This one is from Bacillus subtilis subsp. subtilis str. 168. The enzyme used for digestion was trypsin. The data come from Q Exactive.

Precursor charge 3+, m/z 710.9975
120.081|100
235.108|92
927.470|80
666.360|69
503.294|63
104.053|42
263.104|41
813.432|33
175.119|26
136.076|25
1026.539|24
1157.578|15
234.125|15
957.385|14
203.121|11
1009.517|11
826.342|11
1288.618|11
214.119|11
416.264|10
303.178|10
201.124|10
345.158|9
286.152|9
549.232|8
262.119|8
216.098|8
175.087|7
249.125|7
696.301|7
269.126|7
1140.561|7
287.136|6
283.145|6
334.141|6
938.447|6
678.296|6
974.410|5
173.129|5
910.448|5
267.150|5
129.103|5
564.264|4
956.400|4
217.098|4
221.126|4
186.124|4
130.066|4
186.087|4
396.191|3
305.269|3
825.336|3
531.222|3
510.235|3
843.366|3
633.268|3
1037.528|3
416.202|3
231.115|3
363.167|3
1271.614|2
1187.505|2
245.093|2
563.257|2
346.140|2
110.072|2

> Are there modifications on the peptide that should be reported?
None to report.

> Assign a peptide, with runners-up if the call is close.
DFANTFFMMVNFYSIQR (confidence 99%)

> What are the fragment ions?
104.053 -> imm. M; 120.081 -> imm. F; 136.076 -> imm. Y; 173.129 -> internal SI-CO; 175.119 -> y1; 186.087 -> internal AN; 186.124 -> internal VN-CO; 201.124 -> internal SI; 203.121 -> internal MV-CO; 214.119 -> internal VN; 216.098 -> internal NT; 231.115 -> internal MV; 234.125 -> internal NF-CO; 235.108 -> a2; 245.093 -> b2-H2O; 249.125 -> internal TF; 262.119 -> internal NF; 263.104 -> b2; 269.126 -> internal ANT-H2O; 286.152 -> y2-NH3; 287.136 -> internal ANT; 303.178 -> y2; 334.141 -> b3; 345.158 -> internal MVN; 363.167 -> internal NTF; 396.191 -> internal TFF; 416.264 -> y3; 503.294 -> y4; 510.235 -> internal NTFF; 531.222 -> b5-H2O; 549.232 -> b5; 666.360 -> y5; 678.296 -> b6-H2O; 696.301 -> b6; 813.432 -> y6; 826.342 -> b7-NH3; 843.366 -> b7; 910.448 -> y7-NH3; 927.470 -> y7; 956.400 -> b8-H2O; 957.385 -> b8-NH3; 974.410 -> b8; 1009.517 -> y8-NH3; 1026.539 -> y8; 1140.561 -> y9-NH3; 1157.578 -> y9; 1288.618 -> y10

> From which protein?
Ribonucleoside-diphosphate reductase subunit alpha (nrdE, P50620), residues 486 to 502.

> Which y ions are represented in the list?
y1, y2, y3, y4, y5, y6, y7, y8, y9 and y10.

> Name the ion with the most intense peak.
What appears at m/z 120.081 is imm. F, namely the immonium ion of phenylalanine.

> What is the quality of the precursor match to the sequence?
The m/z should be 710.9974 in theory, so the error is +0.2 ppm.